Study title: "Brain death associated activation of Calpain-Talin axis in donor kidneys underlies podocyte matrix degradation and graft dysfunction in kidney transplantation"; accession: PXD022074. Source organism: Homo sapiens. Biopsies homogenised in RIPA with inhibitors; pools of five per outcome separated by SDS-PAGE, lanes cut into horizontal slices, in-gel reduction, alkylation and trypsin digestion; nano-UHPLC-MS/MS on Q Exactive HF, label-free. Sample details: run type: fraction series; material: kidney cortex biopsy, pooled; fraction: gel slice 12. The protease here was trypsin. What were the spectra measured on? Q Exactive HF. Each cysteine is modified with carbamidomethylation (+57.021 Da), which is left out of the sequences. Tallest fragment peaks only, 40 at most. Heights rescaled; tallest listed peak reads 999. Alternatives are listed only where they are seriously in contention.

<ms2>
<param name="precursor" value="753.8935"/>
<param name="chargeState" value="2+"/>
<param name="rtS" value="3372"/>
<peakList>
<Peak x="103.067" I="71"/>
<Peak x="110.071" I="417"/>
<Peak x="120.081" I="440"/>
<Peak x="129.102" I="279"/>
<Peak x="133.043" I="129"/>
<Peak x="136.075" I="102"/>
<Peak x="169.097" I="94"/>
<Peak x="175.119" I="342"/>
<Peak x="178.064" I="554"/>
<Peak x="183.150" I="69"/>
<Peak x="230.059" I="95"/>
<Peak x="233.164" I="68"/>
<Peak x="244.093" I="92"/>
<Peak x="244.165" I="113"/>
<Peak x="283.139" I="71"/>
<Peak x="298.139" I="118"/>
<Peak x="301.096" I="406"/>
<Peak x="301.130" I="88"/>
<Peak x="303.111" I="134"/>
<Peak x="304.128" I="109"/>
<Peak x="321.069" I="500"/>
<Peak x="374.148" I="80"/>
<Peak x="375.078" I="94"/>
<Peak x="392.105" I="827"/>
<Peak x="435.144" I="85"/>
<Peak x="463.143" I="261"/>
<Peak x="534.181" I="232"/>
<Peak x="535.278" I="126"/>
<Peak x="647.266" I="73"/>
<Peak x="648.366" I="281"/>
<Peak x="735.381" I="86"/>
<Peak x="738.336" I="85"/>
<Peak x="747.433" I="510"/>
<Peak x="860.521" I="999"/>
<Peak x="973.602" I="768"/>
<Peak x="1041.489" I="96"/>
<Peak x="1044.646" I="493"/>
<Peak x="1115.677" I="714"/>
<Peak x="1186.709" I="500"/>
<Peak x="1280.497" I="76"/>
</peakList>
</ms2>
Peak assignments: 175.119 y1 +R, 535.278 y5, 648.366 y6 +L, 747.433 y7 +V, 860.521 y8 +I, 973.602 y9 +I, 1044.646 y10 +A, 1115.677 y11 +A, 1186.709 y12 +A, 321.069 b2 +CC, 392.105 b3 +A, 463.143 b4 +A, 534.181 b5 +A, 647.266 b6 +I, 133.043 a1, 303.111 internal CAA, 374.148 internal CAAA
Top hit: CCAAAIIVLTTTGR (prob. 99%)
Calculated monoisotopic mass: 1505.7694 Da; Explained intensity: 65%; Cleavages seen: 9 of 13; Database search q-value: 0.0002; Protein match: Pyruvate kinase PKLR (PKLR, P30613); Protein positions: 466-479; Species: Homo sapiens